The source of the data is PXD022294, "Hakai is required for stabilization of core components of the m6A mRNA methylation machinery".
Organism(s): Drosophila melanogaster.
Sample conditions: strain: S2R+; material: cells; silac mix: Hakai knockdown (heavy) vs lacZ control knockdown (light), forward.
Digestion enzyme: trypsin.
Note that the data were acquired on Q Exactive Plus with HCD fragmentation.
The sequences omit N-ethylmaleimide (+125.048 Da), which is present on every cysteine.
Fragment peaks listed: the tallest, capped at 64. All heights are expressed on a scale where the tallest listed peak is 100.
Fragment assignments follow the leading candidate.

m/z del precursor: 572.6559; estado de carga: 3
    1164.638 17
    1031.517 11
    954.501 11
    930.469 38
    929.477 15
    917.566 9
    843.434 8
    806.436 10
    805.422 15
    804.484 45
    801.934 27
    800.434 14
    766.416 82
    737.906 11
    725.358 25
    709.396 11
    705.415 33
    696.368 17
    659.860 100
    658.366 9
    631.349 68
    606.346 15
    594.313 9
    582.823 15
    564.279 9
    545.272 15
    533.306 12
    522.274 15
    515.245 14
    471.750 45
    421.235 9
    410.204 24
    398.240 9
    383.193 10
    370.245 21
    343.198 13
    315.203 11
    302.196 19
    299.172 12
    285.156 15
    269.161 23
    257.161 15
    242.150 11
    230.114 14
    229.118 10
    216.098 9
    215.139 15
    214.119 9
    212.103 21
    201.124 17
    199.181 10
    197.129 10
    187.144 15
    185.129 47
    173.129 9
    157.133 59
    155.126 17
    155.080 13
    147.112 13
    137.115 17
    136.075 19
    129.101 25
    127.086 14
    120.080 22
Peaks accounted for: {"y2": 269.161, "y4++": 214.119, "y7": 725.358, "y9": 954.501, "y11": 1164.638, "y11++": 582.823, "y12++": 631.349, "y13++": 659.860, "y14++": 709.396, "y15++": 737.906, "y16++": 766.416, "y17++": 801.934, "b2": 185.129, "b3": 242.150, "b4": 299.172, "b5": 398.240, "a2": 157.133, "a5": 370.245, "int. GP-CO": 127.086, "int. GP": 155.080, "int. PN": 212.103, "int. AGGV": 285.156}
Ranking:
* LAGGVGPPLTKPNSSAHL [99%]
PTMs: none
Calculated mass: 1714.9366 Da
Precursor mass error: +5.4 ppm
Intensity explained: 48%
Bond coverage: 11 of 17
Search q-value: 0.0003
Protein match: Phosphoacetylglucosamine mutase (nst, Q9VTZ4)
Residues: 532-549
Protein's organism: Drosophila melanogaster
Apparently also in the isolation window: ITSFYATVSR (2+, m/z 572.81): b2 215.139, y5 533.306, y6 696.368, y7 843.434, y8 930.469, y9 1031.517